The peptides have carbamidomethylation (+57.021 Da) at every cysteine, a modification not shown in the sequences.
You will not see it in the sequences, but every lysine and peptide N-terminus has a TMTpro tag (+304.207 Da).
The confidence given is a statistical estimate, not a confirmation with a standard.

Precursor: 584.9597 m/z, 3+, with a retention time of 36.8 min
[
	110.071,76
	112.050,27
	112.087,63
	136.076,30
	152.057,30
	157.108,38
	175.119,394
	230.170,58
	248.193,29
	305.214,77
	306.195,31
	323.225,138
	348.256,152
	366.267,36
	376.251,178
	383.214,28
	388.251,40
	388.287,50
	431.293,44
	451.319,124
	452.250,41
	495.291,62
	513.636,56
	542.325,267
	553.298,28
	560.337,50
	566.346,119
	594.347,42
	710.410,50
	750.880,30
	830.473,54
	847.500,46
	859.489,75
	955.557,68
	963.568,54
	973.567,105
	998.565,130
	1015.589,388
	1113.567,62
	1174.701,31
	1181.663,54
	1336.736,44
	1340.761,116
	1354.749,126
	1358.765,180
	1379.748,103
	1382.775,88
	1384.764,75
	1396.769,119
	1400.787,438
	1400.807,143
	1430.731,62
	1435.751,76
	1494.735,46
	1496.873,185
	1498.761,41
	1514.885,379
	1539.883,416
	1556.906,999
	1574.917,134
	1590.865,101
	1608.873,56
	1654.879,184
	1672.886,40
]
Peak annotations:
175.119 y1
1113.567 y9
376.251 b1
157.108 y1-H2O
594.347 y5-H3PO4
847.500 y7-H3PO4
1015.589 y9-H3PO4
542.325 b3-H3PO4
710.410 b5-H3PO4
963.568 b7-H3PO4
348.256 a1
112.087 imm. R-NH3
305.214 tag ion
Assignment: APS[Phospho]PAPRPPS[Phospho]RR
P(correct): 90%
Error: +0.8 ppm
Matched intensity: 24%
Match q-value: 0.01
Source protein: G protein-regulated inducer of neurite outgrowth 1 (Gprin1, A0A8I6AJM0)
Species: Rattus norvegicus
Stretches of unproven order: P2-S3, P4-R11

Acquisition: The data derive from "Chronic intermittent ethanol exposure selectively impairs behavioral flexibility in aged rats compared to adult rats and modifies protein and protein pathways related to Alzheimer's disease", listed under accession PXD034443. Species of origin: Rattus norvegicus. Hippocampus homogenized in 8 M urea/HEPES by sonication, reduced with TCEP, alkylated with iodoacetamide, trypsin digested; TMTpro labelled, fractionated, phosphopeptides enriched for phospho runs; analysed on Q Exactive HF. Sample conditions: material: hippocampus; time: aged (70 weeks old at start); extract: phosphopeptide enrichment; tmt mix: ethanol gavage and water gavage rats; fraction: 5. Digestion of the proteins employed trypsin. Instrument for these spectra: Q Exactive HF.